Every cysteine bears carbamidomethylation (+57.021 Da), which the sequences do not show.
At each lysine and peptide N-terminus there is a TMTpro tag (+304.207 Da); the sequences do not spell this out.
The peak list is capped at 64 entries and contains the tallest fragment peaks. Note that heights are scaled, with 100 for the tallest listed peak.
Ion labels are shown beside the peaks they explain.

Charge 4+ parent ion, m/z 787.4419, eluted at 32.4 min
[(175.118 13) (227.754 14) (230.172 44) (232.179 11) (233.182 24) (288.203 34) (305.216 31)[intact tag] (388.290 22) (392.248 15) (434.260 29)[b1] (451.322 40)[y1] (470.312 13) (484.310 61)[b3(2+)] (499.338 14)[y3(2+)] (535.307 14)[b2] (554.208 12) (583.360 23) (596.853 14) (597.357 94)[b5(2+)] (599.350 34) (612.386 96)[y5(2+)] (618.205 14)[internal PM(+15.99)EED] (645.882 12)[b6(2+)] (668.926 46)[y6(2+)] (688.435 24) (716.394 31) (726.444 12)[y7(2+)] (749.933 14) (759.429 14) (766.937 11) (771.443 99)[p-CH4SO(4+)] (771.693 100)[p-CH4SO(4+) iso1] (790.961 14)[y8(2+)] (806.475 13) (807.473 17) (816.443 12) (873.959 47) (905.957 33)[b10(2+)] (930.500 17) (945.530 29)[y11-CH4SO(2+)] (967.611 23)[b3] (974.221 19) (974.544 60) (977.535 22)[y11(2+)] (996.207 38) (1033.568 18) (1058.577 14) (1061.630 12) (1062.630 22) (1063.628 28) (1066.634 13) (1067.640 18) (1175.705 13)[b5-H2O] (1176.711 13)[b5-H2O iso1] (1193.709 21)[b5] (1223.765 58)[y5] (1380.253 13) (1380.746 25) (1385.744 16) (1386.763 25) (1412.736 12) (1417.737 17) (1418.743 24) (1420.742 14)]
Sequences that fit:
#1 ETKPEPM(+15.99)EEDLPENKK	high, 99%
Modified residues: oxidation on M7
Elemental formula: C113[13C]28H232N24[15N]8O44S
Calculated monoisotopic mass: 3145.7323 Da
Mass error: +2.0 ppm
Intensity explained: 51%
Backbone bonds with an ion: 11 of 15
Protein: Stress-induced-phosphoprotein 1 (STIP1, P31948)
Precursor neutral mass: 3145.738 Da
Order not fixed by the main ion series: P4-E5, M7-E8, P12-E13, N14-K15

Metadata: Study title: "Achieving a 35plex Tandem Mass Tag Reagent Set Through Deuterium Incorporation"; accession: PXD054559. Sample species: Homo sapiens. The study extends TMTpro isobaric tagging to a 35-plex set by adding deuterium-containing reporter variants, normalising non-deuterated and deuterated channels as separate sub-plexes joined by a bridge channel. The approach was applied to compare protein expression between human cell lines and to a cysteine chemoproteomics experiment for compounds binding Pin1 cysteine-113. Conditions of this sample: material: cells. Proteolytic enzyme: trypsin. Ions fragmented via HCD.